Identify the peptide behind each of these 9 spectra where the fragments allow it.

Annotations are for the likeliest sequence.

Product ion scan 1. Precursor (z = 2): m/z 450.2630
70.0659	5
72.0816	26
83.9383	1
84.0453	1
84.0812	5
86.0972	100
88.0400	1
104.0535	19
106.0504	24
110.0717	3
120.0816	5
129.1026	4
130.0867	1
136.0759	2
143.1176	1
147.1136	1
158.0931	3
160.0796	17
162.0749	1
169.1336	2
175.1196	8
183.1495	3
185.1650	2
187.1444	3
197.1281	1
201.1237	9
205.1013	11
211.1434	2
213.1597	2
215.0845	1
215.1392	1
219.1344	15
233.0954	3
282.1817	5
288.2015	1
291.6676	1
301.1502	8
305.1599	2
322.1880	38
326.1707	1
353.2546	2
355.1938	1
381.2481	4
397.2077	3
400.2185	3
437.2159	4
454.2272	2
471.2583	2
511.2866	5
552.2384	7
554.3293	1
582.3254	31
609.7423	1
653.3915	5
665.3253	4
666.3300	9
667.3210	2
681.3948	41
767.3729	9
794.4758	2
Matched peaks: {"106.0504": "y1", "219.1344": "y2", "301.1502": "b3", "511.2866": "b5", "582.3254": "b6", "291.6676": "b6 2+", "681.3948": "b7", "794.4758": "b8", "88.0400": "y1-H2O", "201.1237": "y2-H2O", "554.3293": "a6", "183.1495": "internal PL-CO", "185.1650": "internal VL-CO", "211.1434": "internal PL", "213.1597": "internal VL", "282.1817": "internal PLA", "326.1707": "internal DPL", "381.2481": "internal PLAV", "397.2077": "internal DPLA", "70.0659": "imm. P", "72.0816": "imm. V", "84.0812": "imm. K-NH3", "86.0972": "imm. L/I"}
Leading candidate: KGDPLAVLS
How sure: very strong, 98%

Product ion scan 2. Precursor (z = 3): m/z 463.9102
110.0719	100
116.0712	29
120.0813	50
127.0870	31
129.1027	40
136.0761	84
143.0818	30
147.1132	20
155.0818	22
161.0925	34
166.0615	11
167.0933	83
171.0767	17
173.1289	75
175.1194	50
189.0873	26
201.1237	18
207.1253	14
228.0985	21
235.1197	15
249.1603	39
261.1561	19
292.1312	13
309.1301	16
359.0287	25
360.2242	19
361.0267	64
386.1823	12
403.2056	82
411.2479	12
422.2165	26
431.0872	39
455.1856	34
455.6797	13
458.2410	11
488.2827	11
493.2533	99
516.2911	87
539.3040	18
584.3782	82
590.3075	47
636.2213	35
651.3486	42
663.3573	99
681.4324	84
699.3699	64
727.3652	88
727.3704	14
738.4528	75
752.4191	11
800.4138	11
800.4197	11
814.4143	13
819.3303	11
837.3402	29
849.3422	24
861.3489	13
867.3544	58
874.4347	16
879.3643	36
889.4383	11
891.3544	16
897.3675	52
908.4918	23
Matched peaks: {"175.1194": "y1", "403.2056": "y4", "516.2911": "y5", "663.3573": "y6", "800.4138": "y7", "309.1301": "b2", "422.2165": "b3", "493.2533": "b4", "590.3075": "b5", "727.3652": "b6", "874.4347": "b7", "386.1823": "y4-NH3", "167.0933": "a1", "699.3699": "a6", "110.0719": "imm. H", "120.0813": "imm. F"}
Leading candidate: [Carbamidomethyl]-HNLAPHFIGGNR
How sure: weak, 40%
Other possibilities: H[Carbamidomethyl]NLAPHFIGGNR (very weak, 35%)
Localization is not certain.

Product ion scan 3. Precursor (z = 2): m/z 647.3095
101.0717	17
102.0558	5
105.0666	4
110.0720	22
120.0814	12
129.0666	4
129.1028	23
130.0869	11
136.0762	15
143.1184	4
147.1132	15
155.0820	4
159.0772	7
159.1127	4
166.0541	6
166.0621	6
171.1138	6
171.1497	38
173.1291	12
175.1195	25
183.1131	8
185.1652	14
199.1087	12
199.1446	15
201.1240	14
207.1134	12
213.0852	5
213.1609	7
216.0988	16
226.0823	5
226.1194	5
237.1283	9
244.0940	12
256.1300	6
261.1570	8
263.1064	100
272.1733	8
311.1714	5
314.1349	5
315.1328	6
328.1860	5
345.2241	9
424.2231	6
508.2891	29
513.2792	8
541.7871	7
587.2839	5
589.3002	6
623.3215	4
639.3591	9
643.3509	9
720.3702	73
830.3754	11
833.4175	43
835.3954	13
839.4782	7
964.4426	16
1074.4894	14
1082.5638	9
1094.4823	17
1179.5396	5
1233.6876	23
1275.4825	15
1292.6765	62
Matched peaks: {"147.1132": "y1", "261.1570": "y2", "424.2231": "y3", "587.2839": "y4", "830.3754": "y6", "1094.4823": "y8", "199.1446": "b2", "129.1028": "y1-H2O", "130.0869": "y1-NH3", "171.1497": "a2", "102.0558": "imm. E", "136.0762": "imm. Y"}
Leading candidate: VVTYENYYNK at M+1
How sure: strong, 90%

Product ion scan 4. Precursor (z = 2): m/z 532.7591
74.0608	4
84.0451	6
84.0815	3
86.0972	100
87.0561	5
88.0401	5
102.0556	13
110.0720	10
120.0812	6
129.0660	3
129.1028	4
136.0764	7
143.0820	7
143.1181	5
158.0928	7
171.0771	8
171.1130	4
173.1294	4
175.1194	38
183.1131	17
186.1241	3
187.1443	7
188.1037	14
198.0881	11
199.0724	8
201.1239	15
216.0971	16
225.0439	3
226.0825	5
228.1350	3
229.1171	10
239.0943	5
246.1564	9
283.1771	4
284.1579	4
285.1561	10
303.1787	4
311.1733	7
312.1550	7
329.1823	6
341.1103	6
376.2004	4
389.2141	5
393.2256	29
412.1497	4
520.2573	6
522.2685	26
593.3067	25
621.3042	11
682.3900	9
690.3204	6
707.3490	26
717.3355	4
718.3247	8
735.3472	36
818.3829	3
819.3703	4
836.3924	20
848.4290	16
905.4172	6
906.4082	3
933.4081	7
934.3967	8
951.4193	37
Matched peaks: {"175.1194": "y1", "389.2141": "y3", "520.2573": "y4", "621.3042": "y5", "735.3472": "y6", "848.4290": "y7", "216.0971": "b2", "329.1823": "b3", "158.0928": "y1-NH3", "717.3355": "y6-H2O", "718.3247": "y6-NH3", "198.0881": "b2-H2O", "199.0724": "b2-NH3", "311.1733": "b3-H2O", "312.1550": "b3-NH3", "87.0561": "a1", "188.1037": "a2", "228.1350": "internal IN", "74.0608": "imm. T", "86.0972": "imm. L/I", "88.0401": "imm. D"}
Leading candidate: NTINTMVDR at M+1
How sure: strong, 90%

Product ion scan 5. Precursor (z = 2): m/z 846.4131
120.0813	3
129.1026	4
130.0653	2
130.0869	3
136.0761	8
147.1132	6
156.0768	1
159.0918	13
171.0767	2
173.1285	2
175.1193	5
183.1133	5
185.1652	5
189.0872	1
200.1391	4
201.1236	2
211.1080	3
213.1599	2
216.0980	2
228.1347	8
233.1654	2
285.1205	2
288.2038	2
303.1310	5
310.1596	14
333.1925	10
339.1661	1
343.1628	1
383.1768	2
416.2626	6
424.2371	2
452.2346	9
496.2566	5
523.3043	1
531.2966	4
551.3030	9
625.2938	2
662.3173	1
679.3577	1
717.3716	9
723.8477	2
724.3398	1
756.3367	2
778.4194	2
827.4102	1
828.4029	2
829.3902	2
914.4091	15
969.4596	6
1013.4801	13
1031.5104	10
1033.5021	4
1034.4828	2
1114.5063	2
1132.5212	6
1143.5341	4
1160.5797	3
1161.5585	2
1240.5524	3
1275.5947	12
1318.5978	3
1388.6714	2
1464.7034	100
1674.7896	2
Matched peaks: {"147.1132": "y1", "333.1925": "y2", "496.2566": "y3", "625.2938": "y4", "756.3367": "y5", "914.4091": "y7", "1013.4801": "y8", "1464.7034": "y10", "228.1347": "b2", "679.3577": "b4", "129.1026": "y1-H2O", "130.0869": "y1-NH3", "723.8477": "y10-H2O 2+", "724.3398": "y10-NH3 2+", "211.1080": "b2-NH3", "200.1391": "a2", "424.2371": "internal PK[Biotin]-CO", "452.2346": "internal PK[Biotin]", "551.3030": "internal PK[Biotin]V", "136.0761": "imm. Y", "159.0918": "imm. W"}
Leading candidate: LNPK[Biotin]VGTMEYWK
How sure: strong, 90%

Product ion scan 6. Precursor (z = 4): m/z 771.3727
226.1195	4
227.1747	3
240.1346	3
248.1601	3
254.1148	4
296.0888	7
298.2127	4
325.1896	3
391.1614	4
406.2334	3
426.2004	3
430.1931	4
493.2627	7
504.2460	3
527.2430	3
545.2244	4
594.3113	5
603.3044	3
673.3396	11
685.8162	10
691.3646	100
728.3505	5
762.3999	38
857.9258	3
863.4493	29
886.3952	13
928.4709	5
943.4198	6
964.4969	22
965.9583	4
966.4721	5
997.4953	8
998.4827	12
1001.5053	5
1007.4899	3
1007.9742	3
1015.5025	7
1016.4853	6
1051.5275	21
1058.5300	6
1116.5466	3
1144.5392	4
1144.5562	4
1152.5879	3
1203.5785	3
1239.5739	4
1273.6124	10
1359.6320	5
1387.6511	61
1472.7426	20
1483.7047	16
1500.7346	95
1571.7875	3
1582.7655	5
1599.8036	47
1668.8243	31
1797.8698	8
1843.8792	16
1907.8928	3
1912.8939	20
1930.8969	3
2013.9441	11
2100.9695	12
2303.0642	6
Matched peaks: {"248.1601": "y2", "406.2334": "y4", "493.2627": "y5", "594.3113": "y6", "691.3646": "y7", "762.3999": "y8", "863.4493": "y9", "964.4969": "y10", "1051.5275": "y11", "1152.5879": "y12", "1582.7655": "y16", "430.1931": "b4", "545.2244": "b5", "997.4953": "b9", "1144.5562": "b10", "1273.6124": "b11", "1387.6511": "b12", "1500.7346": "b13", "1599.8036": "b14", "857.9258": "b15 2+", "1843.8792": "b16", "1930.8969": "b17", "965.9583": "b17 2+", "1016.4853": "b18 2+", "240.1346": "b2-H2O", "685.8162": "b12-NH3 2+", "1912.8939": "b17-H2O", "2013.9441": "b18-H2O", "1007.4899": "b18-H2O 2+", "1007.9742": "b18-NH3 2+", "2100.9695": "b19-H2O", "2303.0642": "b21-H2O", "1472.7426": "a13", "226.1195": "internal PQ", "325.1896": "internal PQV", "391.1614": "internal FEN", "504.2460": "internal QVFE"}
Leading candidate: KEGDDKPQVFENIVS[Formyl]ESTSTTAPTSSATK
How sure: weak, 60%
Other possibilities: KEGDDKPQVFENIVSES[Formyl]TSTTAPTSSATK (very weak, 25%)
Localization is not certain.

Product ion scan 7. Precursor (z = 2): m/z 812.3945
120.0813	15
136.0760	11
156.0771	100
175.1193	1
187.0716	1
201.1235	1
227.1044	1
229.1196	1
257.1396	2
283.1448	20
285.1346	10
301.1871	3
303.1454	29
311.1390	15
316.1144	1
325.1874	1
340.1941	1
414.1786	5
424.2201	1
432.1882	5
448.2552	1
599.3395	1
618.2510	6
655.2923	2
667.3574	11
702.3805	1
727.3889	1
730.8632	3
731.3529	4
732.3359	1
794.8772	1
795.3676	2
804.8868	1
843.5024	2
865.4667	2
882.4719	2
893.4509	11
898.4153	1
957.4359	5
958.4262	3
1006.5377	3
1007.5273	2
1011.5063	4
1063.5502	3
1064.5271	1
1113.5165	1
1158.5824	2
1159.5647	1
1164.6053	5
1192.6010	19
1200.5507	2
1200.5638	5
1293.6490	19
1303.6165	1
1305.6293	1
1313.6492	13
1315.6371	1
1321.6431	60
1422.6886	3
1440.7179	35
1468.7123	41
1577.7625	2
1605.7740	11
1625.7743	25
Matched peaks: {"156.0771": "y1", "303.1454": "y2", "432.1882": "y3", "618.2510": "y5", "957.4359": "y8", "1200.5638": "y10", "1313.6492": "y11", "730.8632": "y12 2+", "311.1390": "b2", "424.2201": "b3", "667.3574": "b5", "893.4509": "b7", "1006.5377": "b8", "1063.5502": "b9", "1192.6010": "b10", "1321.6431": "b11", "1468.7123": "b12", "285.1346": "y2-H2O", "414.1786": "y3-H2O", "283.1448": "a2", "1164.6053": "a10", "1293.6490": "a11", "1440.7179": "a12", "187.0716": "internal GE", "201.1235": "internal LS", "227.1044": "internal PE", "316.1144": "internal GEE", "655.2923": "internal PEIGEE", "120.0813": "imm. F", "136.0760": "imm. Y"}
Leading candidate: YFLSRPEIGEEFH
How sure: very strong, 99%

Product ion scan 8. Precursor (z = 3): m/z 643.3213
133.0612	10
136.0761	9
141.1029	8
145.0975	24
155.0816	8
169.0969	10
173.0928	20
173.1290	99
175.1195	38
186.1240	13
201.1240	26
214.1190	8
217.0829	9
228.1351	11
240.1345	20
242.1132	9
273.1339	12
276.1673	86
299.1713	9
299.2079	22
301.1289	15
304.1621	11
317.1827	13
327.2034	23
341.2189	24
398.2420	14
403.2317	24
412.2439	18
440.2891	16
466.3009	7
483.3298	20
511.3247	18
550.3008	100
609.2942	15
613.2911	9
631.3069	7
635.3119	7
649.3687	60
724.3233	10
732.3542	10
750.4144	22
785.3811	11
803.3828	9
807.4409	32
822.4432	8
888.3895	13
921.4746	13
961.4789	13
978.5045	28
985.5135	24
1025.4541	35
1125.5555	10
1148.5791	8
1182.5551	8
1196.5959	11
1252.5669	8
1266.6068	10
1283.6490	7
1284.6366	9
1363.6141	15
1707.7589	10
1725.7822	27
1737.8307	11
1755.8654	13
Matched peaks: {"175.1195": "y1", "304.1621": "y2", "403.2317": "y3", "550.3008": "y4", "649.3687": "y5", "750.4144": "y6", "807.4409": "y7", "921.4746": "y8", "978.5045": "y9", "1125.5555": "y10", "1196.5959": "y11", "1283.6490": "y12", "1755.8654": "y16", "173.0928": "b2", "732.3542": "b7", "803.3828": "b8", "961.4789": "y9-NH3", "1266.6068": "y12-NH3", "155.0816": "b2-H2O", "242.1132": "b3-H2O", "785.3811": "b8-H2O", "145.0975": "a2", "173.1290": "internal TV-CO", "201.1240": "internal TV", "217.0829": "internal SE"}
Leading candidate: ATSEAK[Carbamidomethyl]SAFGNGTVFVER
How sure: weak, 40%
Other possibilities: ATSE[Carbamidomethyl]AKSAFGNGTVFVER (very weak, 35%)
Localization is not certain.

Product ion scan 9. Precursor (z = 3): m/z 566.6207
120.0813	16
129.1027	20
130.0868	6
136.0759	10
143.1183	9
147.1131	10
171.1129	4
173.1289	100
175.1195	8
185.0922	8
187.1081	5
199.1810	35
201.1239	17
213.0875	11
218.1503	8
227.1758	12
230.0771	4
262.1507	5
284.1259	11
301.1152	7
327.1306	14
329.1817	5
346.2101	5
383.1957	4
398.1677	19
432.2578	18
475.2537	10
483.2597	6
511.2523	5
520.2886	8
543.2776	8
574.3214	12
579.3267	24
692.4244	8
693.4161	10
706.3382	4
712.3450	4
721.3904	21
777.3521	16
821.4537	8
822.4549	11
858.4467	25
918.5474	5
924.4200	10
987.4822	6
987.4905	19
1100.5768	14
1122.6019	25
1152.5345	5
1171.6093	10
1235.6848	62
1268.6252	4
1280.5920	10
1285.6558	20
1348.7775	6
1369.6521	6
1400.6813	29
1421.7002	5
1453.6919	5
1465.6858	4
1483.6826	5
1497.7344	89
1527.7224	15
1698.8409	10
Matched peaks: {"147.1131": "y1", "218.1503": "y2", "346.2101": "y3", "475.2537": "y4", "574.3214": "y5", "721.3904": "y6", "858.4467": "y7", "987.4905": "y8", "1100.5768": "y9", "1171.6093": "y10", "1285.6558": "y11", "1400.6813": "y12", "1497.7344": "y13", "201.1239": "b2", "129.1027": "y1-H2O", "130.0868": "y1-NH3", "329.1817": "y3-NH3", "1268.6252": "y11-NH3", "173.1289": "a2", "185.0922": "internal PD-CO", "213.0875": "internal PD", "230.0771": "internal DN", "301.1152": "internal DNA", "327.1306": "internal PDN", "398.1677": "internal PDNA", "511.2523": "internal PDNAI", "120.0813": "imm. F"}
Leading candidate: SLPDNAIEHFVEQAK
How sure: very strong, 99%

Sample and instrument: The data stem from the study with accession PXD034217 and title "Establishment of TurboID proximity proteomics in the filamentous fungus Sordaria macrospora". Source organism: Sordaria macrospora. The study establishes TurboID-based proximity labeling (BioID) in the filamentous fungus Sordaria macrospora, using the STRIPAK complex interactor SCI1 as bait. Four biological replicates of a deletion strain complemented with SCI1-TurboID and four of a control strain expressing free TurboID were biotin-boosted, and biotinylated proteins were affinity-enriched and quantified label-free. Digestion protease: trypsin. Run on Q Exactive HF. Fragment peaks have been charge-reduced to 1+ wherever their charge could be determined.